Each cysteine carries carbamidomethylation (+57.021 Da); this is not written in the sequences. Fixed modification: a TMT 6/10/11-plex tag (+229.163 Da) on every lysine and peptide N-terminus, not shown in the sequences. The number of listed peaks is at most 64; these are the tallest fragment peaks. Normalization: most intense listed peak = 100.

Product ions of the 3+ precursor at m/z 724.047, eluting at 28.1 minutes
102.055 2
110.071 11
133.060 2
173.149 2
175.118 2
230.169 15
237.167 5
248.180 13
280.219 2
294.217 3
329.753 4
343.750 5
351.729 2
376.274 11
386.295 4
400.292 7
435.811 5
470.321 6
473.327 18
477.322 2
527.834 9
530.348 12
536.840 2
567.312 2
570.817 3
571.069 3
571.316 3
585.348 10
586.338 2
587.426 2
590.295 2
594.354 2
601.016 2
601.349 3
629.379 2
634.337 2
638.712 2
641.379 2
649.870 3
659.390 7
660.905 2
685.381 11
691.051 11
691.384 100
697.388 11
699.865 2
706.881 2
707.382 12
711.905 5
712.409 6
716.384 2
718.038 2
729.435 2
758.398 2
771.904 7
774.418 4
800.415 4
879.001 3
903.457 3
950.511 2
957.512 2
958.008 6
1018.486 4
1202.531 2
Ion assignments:
376.274 y1 +K
473.327 y2 +P
237.167 y2++
530.348 y3 +G
659.390 y4 +E
774.418 y5 +D
903.457 y6 +E
1018.486 y7 +D
587.426 b1 +K
294.217 b1++
343.750 b2++ +V
400.292 b3++ +L
435.811 b4++ +A
634.337 b7++ +S(ph)DD
641.379 y4-H2O
1202.531 y9-H3PO4
470.321 b5-H3PO4++
527.834 b6-H3PO4++
585.348 b7-H3PO4++
649.870 b8-H3PO4++
707.382 b9-H3PO4++
771.904 b10-H3PO4++
800.415 b11-H3PO4++
691.384 precursor-H3PO4+++
718.038 precursor-H2O+++
102.055 imm E
230.169 tag ion
Peptide: KVLAS(ph)DDEDEGPK (confidence 0.99)
Formula: C82[13C]12H156N18[15N]3O34P
Share of listed intensity explained: 66%
Bond coverage: 11 of 12
Neutral mass: 2169.119 Da
Residues the ladder does not order: S5-D6

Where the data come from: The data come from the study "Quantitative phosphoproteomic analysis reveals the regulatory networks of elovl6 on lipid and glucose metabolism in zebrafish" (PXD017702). The sample under study is from Danio rerio. The study asks how loss of the fatty acid elongase elovl6 rewires lipid and glucose metabolism in zebrafish liver. Livers of wild-type and elovl6 knockout fish (three fish pooled per sample, three samples per genotype) were analysed by transcriptomics, TMT proteomics and TMT phosphoproteomics. These runs are high-pH fractions of one TMT-labelled, phosphopeptide-enriched pool holding both genotypes. Conditions of this sample: material: liver; extract: IMAC phosphopeptide enrichment; tmt mix: wild type and elovl6 knockout livers. The proteins had been digested by trypsin. For these measurements the instrument was Q Exactive Plus and fragmentation was done by HCD.